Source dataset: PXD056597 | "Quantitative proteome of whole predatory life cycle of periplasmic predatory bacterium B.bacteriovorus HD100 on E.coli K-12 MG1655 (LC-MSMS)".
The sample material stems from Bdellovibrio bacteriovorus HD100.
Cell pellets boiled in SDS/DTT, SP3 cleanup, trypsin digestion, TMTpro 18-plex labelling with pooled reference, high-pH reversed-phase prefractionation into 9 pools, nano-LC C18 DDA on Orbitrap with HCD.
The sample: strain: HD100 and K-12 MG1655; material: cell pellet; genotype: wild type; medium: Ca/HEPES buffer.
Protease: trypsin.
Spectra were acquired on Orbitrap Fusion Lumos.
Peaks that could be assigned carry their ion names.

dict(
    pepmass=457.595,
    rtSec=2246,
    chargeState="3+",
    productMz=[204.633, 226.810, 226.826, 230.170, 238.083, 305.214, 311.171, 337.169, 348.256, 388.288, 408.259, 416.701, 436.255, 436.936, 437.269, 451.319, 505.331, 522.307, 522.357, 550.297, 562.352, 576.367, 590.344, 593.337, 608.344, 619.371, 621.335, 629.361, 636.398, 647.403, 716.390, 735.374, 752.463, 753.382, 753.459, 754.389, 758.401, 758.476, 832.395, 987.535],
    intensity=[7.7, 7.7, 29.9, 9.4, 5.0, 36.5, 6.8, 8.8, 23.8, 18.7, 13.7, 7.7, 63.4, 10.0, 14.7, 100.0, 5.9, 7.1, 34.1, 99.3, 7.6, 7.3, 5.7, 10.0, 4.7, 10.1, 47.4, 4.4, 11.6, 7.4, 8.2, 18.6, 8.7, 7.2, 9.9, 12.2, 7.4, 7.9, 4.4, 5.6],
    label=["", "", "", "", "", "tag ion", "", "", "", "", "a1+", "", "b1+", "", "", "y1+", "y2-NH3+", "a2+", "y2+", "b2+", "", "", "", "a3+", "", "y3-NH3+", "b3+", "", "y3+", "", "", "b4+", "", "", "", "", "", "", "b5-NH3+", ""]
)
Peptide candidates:
#1 (tmtpro)-MNANNAK(tmtpro) - 98%
Modifications: a TMTpro tag on the N-terminus and a TMTpro tag on K7; Elemental formula: C45[13C]14H101N13[15N]4O17S; Backbone bonds with an ion: 6 of 6; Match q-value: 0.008; From protein: MCP methyl chemotaxis protein (mcp, Q6MKA4); Residues: 400-406; Residues the ladder does not order: none